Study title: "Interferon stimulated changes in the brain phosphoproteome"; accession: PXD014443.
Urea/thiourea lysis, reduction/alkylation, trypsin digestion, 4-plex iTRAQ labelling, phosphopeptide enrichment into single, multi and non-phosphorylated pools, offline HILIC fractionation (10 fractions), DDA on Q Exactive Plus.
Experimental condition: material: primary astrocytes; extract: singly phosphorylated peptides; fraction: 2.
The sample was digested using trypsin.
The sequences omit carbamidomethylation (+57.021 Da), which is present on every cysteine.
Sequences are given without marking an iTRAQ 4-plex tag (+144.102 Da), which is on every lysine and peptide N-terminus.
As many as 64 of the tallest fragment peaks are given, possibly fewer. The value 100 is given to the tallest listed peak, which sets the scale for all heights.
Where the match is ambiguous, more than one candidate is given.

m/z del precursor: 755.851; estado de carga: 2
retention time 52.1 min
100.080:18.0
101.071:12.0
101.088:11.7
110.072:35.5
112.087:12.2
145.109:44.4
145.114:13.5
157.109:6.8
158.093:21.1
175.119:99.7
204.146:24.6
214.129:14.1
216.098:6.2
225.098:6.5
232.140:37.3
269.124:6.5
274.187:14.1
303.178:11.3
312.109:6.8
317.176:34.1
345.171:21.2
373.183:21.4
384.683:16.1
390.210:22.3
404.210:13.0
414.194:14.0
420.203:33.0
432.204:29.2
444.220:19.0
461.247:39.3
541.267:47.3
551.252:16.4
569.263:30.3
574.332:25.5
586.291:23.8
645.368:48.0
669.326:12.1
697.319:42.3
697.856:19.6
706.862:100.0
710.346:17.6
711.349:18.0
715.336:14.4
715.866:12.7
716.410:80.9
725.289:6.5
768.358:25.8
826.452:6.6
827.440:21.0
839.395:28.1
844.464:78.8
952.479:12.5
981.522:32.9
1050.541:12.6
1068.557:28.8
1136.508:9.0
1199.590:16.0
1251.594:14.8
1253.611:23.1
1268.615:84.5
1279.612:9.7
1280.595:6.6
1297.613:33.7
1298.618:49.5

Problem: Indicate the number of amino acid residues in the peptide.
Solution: Residue count: 12.

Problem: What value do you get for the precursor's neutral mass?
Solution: A neutral mass of 1509.687 Da follows from (m/z − 1.00728) × 2.

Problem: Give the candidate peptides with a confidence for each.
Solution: S[+79.9663]MSHQAAIASQR
Probability: 0.98

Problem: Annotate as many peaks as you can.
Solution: imm(Q) at 101.071; imm(H) at 110.072; imm(R-NH3) at 112.087; cleaved tag at 145.109; y1-H2O at 157.109; y1-NH3 at 158.093; y1 at 175.119; int(SQ) at 216.098; int(SH) at 225.098; y2 at 303.178; b1 at 312.109; b2-H3PO4 at 345.171; y3-NH3 at 373.183; b6-H3PO4^2 at 384.683; y3 at 390.210; b7-H3PO4^2 at 420.203; b3-H3PO4 at 432.204; y4-NH3 at 444.220; y4 at 461.247; b4-H3PO4 at 569.263; y5 at 574.332; y6 at 645.368; b5-H3PO4 at 697.319; precursor-H3PO4^2 at 706.862; y7 at 716.410; b6-H3PO4 at 768.358; y8-H2O at 826.452; y8-NH3 at 827.440; b7-H3PO4 at 839.395; y8 at 844.464; b8-H3PO4 at 952.479; y9 at 981.522; y10-H2O at 1050.541; y10 at 1068.557; y11 at 1199.590

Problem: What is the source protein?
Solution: Vacuolar protein sorting-associated protein 26B (Vps26b, Q8C0E2), residues 302 to 313.

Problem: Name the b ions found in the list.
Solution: b1.

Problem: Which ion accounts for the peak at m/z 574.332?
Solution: mz=574.332; ion=y5; description=the last 5 residues (IASQR), charge 1+

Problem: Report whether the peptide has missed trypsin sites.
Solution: None were missed.